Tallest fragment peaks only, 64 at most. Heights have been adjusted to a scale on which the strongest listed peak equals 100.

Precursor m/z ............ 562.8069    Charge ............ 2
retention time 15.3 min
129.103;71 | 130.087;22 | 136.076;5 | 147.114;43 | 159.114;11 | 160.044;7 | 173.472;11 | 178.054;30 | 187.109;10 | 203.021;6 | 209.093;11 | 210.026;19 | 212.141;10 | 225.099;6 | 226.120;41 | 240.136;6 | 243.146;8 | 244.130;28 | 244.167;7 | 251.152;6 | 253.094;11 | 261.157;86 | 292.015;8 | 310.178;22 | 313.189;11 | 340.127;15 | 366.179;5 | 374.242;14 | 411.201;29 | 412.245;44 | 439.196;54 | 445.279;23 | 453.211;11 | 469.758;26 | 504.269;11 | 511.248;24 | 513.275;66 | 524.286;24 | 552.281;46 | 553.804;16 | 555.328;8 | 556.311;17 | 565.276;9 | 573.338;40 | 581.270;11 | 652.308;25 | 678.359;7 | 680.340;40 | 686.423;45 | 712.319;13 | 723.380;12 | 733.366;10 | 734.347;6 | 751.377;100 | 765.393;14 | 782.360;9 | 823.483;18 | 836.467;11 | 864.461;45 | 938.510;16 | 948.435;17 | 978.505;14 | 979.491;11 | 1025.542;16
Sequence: VSDHIQAINK (secure)
Mods: none
Chemical formula: C48H81N15O16
Theoretical neutral mass: 1123.5986 Da
Order not shown by the fragments: none
Peaks accounted for:
129.10 y1-H2O
130.09 y1-NH3
147.11 y1
159.11 a2
187.11 b2
225.10 internal DH-CO
243.15 y2-H2O
244.13 y2-NH3
251.15 internal HI
253.09 internal DH
261.16 y2
313.19 internal IQA
340.13 internal SDH
366.18 internal DHI
374.24 y3
411.20 a4
412.25 y7++
439.20 b4
445.28 y4
453.21 internal SDHI
469.76 y8++
504.27 y9-H2O++
513.28 y9++
524.29 a5
552.28 b5
553.80 prec-H2O++
556.31 y5-NH3
573.34 y5
680.34 b6
686.42 y6
723.38 a7
733.37 b7-H2O
734.35 b7-NH3
751.38 b7
823.48 y7
836.47 a8
864.46 b8
938.51 y8
978.51 b9
1025.54 y9

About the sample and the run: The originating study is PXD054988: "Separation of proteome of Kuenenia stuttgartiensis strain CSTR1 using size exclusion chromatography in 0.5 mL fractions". Sample source (organism): Candidatus Kuenenia stuttgartensis. The sample: run type: fraction series; strain: CSTR1; material: cell extract; extract: size exclusion fraction F4 (0.5 mL); fraction: F4. Digestion enzyme: trypsin. The measurements used Orbitrap Fusion as the mass spectrometer and HCD for fragmentation.